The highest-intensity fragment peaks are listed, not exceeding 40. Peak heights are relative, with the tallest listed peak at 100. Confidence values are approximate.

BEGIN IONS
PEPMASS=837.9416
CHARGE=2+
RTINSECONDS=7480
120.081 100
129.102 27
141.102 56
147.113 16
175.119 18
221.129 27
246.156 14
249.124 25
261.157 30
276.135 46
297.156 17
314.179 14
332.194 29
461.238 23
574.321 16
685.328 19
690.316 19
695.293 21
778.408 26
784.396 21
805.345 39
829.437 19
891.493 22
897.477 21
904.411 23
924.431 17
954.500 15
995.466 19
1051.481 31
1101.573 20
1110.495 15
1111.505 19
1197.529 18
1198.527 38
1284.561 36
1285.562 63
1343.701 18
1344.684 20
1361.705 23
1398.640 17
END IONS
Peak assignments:
imm F 120.081
y2 261.157
y3 332.194
y1-H2O 129.102
y7 778.408
y4 461.238
y12 1361.705
y8 891.493
b7 897.477
b6 784.396
b9 1101.573
y12-NH3 1344.684
prec-NH3++ 829.437
b5 685.328
b11 1343.701
b2-NH3 297.156
y1 147.113
y5 574.321
b8 954.500
b2 314.179
Suggested sequence: K[Carbamidomethyl]QQQDVLGFLEANK [70%]

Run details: Conditions of this sample: organism: Gallus gallus; fraction: high-pH fraction 7. The protein sample was treated with trypsin for digestion. These are HCD spectra acquired on Q Exactive.